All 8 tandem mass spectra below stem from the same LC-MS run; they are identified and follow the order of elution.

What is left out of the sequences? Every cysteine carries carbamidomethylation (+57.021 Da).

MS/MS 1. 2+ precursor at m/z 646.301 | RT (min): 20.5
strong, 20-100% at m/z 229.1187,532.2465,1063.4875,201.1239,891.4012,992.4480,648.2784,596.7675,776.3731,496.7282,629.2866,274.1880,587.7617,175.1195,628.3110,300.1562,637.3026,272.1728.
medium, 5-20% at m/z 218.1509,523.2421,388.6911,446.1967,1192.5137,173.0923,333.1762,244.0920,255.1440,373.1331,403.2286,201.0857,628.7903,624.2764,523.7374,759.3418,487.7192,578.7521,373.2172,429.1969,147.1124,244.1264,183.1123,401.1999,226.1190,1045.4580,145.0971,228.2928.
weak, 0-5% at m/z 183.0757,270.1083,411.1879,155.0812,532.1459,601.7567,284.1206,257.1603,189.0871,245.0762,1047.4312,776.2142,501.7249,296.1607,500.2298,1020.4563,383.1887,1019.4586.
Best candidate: VEATDKDCTPR, near certain
Annotation:
175.1195,y1
272.1728,y2
373.2172,y3
648.2784,y5
776.3731,y6
388.6911,y6²⁺
891.4012,y7
992.4480,y8
496.7282,y8²⁺
1063.4875,y9
532.2465,y9²⁺
596.7675,y10²⁺
229.1187,b2
300.1562,b3
401.1999,b4
255.1440,y2-NH3
487.7192,y8-H2O²⁺
523.2421,y9-H2O²⁺
523.7374,y9-NH3²⁺
587.7617,y10-H2O²⁺
383.1887,b4-H2O
201.1239,a2
637.3026,p-H2O²⁺
145.0971,internal AT-CO
155.0812,internal AT-H2O
173.0923,internal AT
183.0757,internal EA-H2O
201.0857,internal EA

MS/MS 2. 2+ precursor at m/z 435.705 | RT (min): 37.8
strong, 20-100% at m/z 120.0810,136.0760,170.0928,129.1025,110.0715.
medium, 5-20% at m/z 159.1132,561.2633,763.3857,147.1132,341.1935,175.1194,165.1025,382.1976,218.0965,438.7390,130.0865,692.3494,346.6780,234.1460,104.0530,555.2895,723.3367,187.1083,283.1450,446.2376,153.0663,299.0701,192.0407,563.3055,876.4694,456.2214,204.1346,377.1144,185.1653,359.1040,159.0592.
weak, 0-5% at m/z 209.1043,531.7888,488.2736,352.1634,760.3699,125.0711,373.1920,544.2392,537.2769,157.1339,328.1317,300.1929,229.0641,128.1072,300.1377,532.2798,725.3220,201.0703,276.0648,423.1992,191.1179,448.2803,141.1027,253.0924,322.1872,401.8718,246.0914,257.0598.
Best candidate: FCDTISK, near certain
Annotation:
147.1132,y1
234.1460,y2
448.2803,y4
563.3055,y5
723.3367,y6
129.1025,y1-H2O
130.0865,y1-NH3
359.1040,internal CDT-H2O
377.1144,internal CDT
120.0810,imm. F

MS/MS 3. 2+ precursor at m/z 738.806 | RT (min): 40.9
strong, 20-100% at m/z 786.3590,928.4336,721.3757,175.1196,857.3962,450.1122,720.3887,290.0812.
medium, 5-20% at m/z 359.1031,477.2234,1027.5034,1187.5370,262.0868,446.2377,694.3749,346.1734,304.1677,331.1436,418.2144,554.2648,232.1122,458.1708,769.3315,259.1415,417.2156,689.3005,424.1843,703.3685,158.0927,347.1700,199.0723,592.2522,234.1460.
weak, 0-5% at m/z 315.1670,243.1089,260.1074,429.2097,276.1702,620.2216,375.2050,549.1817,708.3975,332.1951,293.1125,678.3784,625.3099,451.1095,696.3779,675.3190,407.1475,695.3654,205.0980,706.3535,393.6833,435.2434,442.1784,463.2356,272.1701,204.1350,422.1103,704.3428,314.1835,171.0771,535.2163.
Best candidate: CECVAAPPDCAAR, near certain
Annotation:
175.1196,y1
477.2234,y4
592.2522,y5
689.3005,y6
786.3590,y7
393.6833,y7²⁺
857.3962,y8
928.4336,y9
1027.5034,y10
1187.5370,y11
290.0812,b2
450.1122,b3
549.1817,b4
620.2216,b5
158.0927,y1-NH3
769.3315,y7-NH3
262.0868,a2
232.1122,internal CV-CO
260.1074,internal CV
331.1436,internal CVA

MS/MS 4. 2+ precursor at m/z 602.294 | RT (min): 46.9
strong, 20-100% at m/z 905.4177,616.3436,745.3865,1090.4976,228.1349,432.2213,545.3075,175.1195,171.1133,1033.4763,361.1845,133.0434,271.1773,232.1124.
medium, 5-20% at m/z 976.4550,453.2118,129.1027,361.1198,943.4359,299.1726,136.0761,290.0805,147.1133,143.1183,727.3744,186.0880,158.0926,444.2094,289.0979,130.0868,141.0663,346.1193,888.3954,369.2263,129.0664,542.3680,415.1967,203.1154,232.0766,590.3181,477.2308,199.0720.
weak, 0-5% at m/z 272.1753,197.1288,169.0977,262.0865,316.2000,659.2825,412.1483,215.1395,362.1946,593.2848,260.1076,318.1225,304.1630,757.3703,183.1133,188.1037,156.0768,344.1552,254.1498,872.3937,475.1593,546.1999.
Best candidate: LGGACEALAGER, near certain
Annotation:
175.1195,y1
304.1630,y2
361.1845,y3
432.2213,y4
545.3075,y5
616.3436,y6
745.3865,y7
905.4177,y8
453.2118,y8²⁺
976.4550,y9
1033.4763,y10
1090.4976,y11
171.1133,b2
228.1349,b3
299.1726,b4
659.2825,b7
158.0926,y1-NH3
344.1552,y3-NH3
415.1967,y4-NH3
727.3744,y7-H2O
888.3954,y8-NH3
444.2094,y8-H2O²⁺
143.1183,a2
271.1773,a4
593.2848,p-H2O²⁺
129.0664,internal GA
186.0880,internal GGA
232.0766,internal AC
262.0865,internal CE-CO
289.0979,internal GAC
290.0805,internal CE
346.1193,internal GGAC
361.1198,internal ACE
133.0434,imm. C(cam)

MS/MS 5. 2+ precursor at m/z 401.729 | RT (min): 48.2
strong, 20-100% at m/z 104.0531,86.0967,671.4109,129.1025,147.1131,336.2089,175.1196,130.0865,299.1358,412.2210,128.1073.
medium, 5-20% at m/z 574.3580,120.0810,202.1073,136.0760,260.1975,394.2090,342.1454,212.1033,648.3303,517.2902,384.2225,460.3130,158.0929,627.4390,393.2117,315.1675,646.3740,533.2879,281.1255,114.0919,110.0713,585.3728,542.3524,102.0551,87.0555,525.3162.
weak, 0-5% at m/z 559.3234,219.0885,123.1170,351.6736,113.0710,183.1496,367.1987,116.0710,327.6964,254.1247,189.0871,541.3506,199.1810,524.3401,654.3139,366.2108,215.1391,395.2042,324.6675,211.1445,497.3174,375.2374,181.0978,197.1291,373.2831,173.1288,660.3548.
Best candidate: MPNSIIK, near certain
Annotation:
147.1131,y1
260.1975,y2
373.2831,y3
460.3130,y4
574.3580,y5
671.4109,y6
336.2089,y6²⁺
129.1025,y1-H2O
130.0865,y1-NH3
327.6964,y6-NH3²⁺
393.2117,p-NH3²⁺
212.1033,internal PN
281.1255,internal PNS-H2O
299.1358,internal PNS
315.1675,internal NSI
412.2210,internal PNSI
86.0967,imm. L/I
87.0555,imm. N
104.0531,imm. M

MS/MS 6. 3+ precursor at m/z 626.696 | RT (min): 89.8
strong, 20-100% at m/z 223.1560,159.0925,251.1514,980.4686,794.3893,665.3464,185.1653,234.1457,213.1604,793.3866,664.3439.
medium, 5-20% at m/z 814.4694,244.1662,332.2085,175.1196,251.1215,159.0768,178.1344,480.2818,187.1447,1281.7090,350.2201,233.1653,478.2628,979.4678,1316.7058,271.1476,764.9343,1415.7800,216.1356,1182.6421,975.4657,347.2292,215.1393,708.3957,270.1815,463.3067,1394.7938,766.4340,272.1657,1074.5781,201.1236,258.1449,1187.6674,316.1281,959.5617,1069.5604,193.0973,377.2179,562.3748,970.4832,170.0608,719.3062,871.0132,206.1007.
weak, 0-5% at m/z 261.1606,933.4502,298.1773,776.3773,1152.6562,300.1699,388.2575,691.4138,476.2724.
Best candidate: HIVLVEIDDRVIELSK, near certain
Annotation:
234.1457,y2
347.2292,y3
476.2724,y4
959.5617,y8
480.2818,y8²⁺
1074.5781,y9
1187.6674,y10
1316.7058,y11
1415.7800,y12
708.3957,y12²⁺
764.9343,y13²⁺
814.4694,y14²⁺
871.0132,y15²⁺
251.1514,b2
350.2201,b3
463.3067,b4
562.3748,b5
691.4138,b6
766.4340,b13²⁺
216.1356,y2-H2O
332.2085,b3-H2O
223.1560,a2

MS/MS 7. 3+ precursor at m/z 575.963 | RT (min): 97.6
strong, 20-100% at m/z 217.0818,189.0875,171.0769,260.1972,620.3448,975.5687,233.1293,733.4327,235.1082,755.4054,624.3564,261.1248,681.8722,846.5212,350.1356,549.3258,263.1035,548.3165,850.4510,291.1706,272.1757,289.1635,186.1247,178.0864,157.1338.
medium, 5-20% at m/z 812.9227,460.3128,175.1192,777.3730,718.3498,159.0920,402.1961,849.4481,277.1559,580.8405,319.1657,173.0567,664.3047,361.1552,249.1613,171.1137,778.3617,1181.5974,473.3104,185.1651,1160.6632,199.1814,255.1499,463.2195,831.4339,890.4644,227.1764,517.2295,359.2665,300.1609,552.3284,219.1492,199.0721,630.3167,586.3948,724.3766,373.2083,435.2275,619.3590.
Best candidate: TDFDSGKELLCTVLK, near certain
Annotation:
260.1972,y2
359.2665,y3
460.3128,y4
620.3448,y5
733.4327,y6
846.5212,y7
975.5687,y8
552.3284,y9²⁺
1160.6632,y10
580.8405,y10²⁺
624.3564,y11²⁺
681.8722,y12²⁺
755.4054,y13²⁺
812.9227,y14²⁺
217.0818,b2
199.0721,b2-H2O
189.0875,a2
186.1247,internal GK
199.1814,internal LL-CO
227.1764,internal LL
235.1082,internal DF-CO
263.1035,internal DF
350.1356,internal FDS
361.1552,internal CTV
402.1961,internal SGKE

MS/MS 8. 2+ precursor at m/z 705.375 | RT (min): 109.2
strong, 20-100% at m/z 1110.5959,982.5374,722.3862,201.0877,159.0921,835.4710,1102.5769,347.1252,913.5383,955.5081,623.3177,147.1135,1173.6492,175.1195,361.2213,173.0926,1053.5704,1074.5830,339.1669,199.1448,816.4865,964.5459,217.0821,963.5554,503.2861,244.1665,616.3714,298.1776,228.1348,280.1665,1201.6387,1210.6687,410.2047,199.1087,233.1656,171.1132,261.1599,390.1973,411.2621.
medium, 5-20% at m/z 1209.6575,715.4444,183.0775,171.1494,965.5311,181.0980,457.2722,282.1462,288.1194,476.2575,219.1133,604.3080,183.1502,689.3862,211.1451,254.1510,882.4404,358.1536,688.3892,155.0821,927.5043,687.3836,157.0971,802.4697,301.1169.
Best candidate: EAVGAFIVFDVSR, near certain
Annotation:
175.1195,y1
361.2213,y3
623.3177,y5
722.3862,y6
835.4710,y7
982.5374,y8
1053.5704,y9
1110.5959,y10
1209.6575,y11
201.0877,b2
183.0775,b2-H2O
282.1462,b3-H2O
339.1669,b4-H2O
410.2047,b5-H2O
173.0926,a2
228.1348,internal AVG
1210.6687,y11 isotope

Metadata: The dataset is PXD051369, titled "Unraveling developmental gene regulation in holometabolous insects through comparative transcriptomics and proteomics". Origin (species): Bombyx mori. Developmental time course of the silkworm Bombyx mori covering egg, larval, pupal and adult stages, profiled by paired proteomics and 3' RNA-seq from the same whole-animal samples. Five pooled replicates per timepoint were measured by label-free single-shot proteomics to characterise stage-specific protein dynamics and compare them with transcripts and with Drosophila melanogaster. The sample: material: whole animal; time: pupa, day 3 post-pupation; stage: pupa. Cleavage enzyme: trypsin. Spectra were recorded on Orbitrap Exploris 480 using HCD fragmentation.